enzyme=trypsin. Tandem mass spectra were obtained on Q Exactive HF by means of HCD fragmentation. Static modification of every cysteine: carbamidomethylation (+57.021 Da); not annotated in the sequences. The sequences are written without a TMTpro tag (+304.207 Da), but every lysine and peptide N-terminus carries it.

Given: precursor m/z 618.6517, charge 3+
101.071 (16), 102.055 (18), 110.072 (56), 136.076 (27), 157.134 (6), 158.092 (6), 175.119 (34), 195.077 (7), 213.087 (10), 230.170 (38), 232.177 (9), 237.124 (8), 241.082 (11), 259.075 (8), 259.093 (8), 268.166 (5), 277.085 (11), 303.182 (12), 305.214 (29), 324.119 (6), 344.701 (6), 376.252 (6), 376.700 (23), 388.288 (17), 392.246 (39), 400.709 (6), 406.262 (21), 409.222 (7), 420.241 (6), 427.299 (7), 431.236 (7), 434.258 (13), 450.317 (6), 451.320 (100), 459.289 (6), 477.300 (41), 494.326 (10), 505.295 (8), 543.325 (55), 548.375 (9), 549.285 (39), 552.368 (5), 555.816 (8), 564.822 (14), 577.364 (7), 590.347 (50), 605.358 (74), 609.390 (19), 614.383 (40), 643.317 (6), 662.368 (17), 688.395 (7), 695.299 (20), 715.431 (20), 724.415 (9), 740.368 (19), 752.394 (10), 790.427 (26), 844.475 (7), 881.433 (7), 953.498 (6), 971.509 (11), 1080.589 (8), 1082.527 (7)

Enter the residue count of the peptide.
It contains 10 residues.

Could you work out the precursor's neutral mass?
1852.933 Da, calculated as (m/z − 1.00728) × 3.

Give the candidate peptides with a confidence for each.
TAQM(+15.99)EEETYK
Confidence: almost certain

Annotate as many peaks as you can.
y1	451.320
y2	614.383
y3	715.431
y4	844.475
b1	406.262
b2	477.300
b3	605.358
b4	752.394
b5	881.433
b2-H2O	459.289
b4-CH4SO	688.395
a3	577.364
imm(Q)	101.071
imm(E)	102.055
imm(Y)	136.076
intact tag	305.214